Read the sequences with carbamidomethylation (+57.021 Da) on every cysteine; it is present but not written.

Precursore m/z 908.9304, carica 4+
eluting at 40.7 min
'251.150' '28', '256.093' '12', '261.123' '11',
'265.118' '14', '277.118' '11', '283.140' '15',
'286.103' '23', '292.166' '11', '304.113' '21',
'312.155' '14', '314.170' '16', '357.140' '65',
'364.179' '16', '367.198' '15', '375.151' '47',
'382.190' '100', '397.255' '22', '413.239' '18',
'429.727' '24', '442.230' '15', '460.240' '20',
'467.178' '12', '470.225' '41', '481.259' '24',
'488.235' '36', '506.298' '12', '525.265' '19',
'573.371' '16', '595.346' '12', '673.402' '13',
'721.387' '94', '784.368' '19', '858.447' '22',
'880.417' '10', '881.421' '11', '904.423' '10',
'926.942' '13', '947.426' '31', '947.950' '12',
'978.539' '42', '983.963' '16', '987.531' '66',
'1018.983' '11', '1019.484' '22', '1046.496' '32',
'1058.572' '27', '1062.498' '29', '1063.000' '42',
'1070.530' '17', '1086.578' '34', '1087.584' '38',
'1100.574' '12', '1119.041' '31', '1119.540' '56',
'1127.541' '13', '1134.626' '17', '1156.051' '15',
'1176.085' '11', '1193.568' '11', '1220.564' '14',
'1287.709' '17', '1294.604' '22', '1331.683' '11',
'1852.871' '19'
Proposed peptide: MIHVSTDYVFEGN[Deamidated]GTKPYTEFDEIHPVSAYGK
Confidence: medium, 80%
Could also be: nothing close
Neutral mass: 3631.692 Da
Annotated peaks:
367.198 → y3 +YGK
525.265 → y5 +SA
721.387 → y7 +PV
858.447 → y8 +H
429.727 → y8(2+)
1100.574 → y10 +EI
1852.871 → y16
926.942 → y16(2+)
1127.541 → y20(2+)
1156.051 → y21(2+) +G
1220.564 → y22(2+) +E
382.190 → b3 +MIH
481.259 → b4 +V
784.368 → b7 +STD
947.426 → b8 +Y
1046.496 → b9 +V
1193.568 → b10 +F
364.179 → b3-18
1062.498 → b19-18(2+)
904.423 → prec-18(4+)
286.103 → STD-18 internal
304.113 → STD internal
467.178 → STDY internal
1063.000 → b19-18(2+)+i

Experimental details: The sample was taken from Roseburia intestinalis L1-82. The study asks how the gut Firmicute Roseburia intestinalis degrades dietary β-mannans. Cultures grown on YCFA with glucose or acetylated galactoglucomannan (AcGGM) as sole carbon source were compared by label-free proteomics of gel-fractionated proteins. The sample: strain: L1-82; genome: PRJNA30005; medium: YCFA with 0.5% glucose; time: mid-exponential phase. Proteolytic enzyme: trypsin. Peptides were fragmented with HCD and the spectra were recorded on Q Exactive.